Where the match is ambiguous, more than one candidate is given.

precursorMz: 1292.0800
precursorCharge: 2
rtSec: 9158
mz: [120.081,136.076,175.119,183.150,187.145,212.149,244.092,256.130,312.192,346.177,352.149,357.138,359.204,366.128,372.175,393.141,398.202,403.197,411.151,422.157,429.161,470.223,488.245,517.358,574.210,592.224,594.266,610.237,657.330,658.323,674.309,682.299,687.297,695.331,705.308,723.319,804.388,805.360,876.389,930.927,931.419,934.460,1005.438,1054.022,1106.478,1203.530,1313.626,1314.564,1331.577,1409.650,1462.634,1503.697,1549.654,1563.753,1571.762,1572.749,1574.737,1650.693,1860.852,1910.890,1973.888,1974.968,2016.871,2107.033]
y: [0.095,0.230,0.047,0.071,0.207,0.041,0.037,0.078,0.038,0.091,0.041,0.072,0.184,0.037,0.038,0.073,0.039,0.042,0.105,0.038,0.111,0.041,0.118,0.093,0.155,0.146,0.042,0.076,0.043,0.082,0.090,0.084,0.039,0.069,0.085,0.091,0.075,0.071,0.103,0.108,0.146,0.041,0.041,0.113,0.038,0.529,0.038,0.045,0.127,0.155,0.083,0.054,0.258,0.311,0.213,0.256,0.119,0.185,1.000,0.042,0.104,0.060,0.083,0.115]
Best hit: EESTYLPLTSMQPTEAMGEEPSR (99%)
Modifications: none; Calculated mass: 2582.1516 Da; Precursor error: -2.4 ppm; Intensity explained: 52%; Taxon: Homo sapiens; Order not shown by the fragments: E1-Y5, P7-L8, G18-E19, P21-S22
Interpreted peaks:
- 136.08: immonium Y
- 175.12: y1+
- 312.19: int. PLT
- 352.15: int. STY
- 359.20: y3+
- 429.16: b4-H2O+
- 488.25: y4+
- 592.22: b5-H2O+
- 610.24: b5+
- 658.32: int. PLTSMQ
- 674.31: y6+
- 705.31: b6-H2O+
- 723.32: b6+
- 805.36: y7+
- 876.39: y8+
- 930.93: y17++
- 1005.44: y9+
- 1106.48: y10+
- 1203.53: y11+
- 1314.56: y12-NH3+
- 1331.58: y12+
- 1462.63: y13+
- 1549.65: y14+
- 1650.69: y15+
- 1860.85: y17+

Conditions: The material is from Homo sapiens. Enzymatic digestion was performed using trypsin. Precursors were fragmented using HCD.